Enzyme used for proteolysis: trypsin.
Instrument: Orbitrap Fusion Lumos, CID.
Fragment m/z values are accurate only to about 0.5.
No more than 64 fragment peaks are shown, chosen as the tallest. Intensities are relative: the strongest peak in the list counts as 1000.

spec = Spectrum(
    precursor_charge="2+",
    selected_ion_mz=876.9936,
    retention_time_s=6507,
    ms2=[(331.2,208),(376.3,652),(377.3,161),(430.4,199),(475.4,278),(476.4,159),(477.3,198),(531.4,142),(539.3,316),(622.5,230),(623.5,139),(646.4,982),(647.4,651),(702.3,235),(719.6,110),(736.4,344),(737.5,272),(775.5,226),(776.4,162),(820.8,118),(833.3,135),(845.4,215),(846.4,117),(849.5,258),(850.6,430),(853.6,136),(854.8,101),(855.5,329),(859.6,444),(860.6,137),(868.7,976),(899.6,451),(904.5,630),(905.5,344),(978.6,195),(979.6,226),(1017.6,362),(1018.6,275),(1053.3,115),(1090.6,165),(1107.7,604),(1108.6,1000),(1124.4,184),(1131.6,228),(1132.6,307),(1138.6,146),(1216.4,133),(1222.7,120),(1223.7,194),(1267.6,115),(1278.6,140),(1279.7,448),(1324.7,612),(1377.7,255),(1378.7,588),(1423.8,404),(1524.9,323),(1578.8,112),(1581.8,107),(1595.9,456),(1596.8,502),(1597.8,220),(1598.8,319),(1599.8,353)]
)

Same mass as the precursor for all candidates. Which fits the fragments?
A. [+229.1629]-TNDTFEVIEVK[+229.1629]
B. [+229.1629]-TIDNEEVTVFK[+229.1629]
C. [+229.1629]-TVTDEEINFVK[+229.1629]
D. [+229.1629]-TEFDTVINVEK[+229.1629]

C
Matches among the b and y ions: 5 for A, 6 for B, 18 for C and 4 for D.

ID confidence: 99%
Interpreted peaks: 376.3 (y1) | 475.4 (y2) | 622.5 (y3) | 736.4 (y4) | 849.5 (y5) | 978.6 (y6) | 1107.7 (y7) | 1222.7 (y8) | 331.2 (b1) | 430.4 (b2) | 531.4 (b3) | 646.4 (b4) | 775.5 (b5) | 904.5 (b6) | 1017.6 (b7) | 1131.6 (b8) | 1278.6 (b9) | 1377.7 (b10) | 1090.6 (y7-NH3) | 377.3 (y1 isotope) | 905.5 (b6 isotope) | 1018.6 (b7 isotope)